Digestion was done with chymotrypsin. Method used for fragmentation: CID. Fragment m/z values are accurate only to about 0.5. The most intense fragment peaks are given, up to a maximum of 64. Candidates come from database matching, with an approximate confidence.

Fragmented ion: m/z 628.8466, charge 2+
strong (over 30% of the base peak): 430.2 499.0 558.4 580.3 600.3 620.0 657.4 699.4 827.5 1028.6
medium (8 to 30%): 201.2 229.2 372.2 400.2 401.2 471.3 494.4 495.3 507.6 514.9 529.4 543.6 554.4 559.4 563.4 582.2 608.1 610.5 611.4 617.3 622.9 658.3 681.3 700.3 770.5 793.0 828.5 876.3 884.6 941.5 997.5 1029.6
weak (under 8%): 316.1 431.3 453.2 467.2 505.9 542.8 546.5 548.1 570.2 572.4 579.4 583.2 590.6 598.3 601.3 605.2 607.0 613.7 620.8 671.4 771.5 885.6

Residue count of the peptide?
14 residues.

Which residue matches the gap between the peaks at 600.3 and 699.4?
For a gap of 99.1, the match is valine (V), with residue mass 99.1.

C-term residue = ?
L/I = leucine or isoleucine.

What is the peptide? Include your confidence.
VESGGGLVKPGGSL
Estimated confidence: secure, 99%

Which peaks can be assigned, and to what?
{"y6+": 558.4, "y7+": 657.4, "y8+": 770.5, "y9+": 827.5, "y10+": 884.6, "y11+": 941.5, "y11++": 471.3, "y12+": 1028.6, "y12++": 514.9, "y13++": 579.4, "b2+": 229.2, "b3+": 316.1, "b7+": 600.3, "b8+": 699.4, "b13++": 563.4, "y12-H2O++": 505.9, "b7-H2O+": 582.2, "b8-H2O+": 681.3, "a7+": 572.4, "a8+": 671.4, "a2+ or y2-H2O+": 201.2, "y5+ or b5+": 430.2, "parent-H2O++": 620.0, "y6+ 13C": 559.4, "b7-H2O+ 13C": 583.2, "b7+ 13C": 601.3, "y7+ 13C": 658.3, "b8+ 13C": 700.3, "y8+ 13C": 771.5, "y9+ 13C": 828.5, "y10+ 13C": 885.6, "y12+ 13C": 1029.6}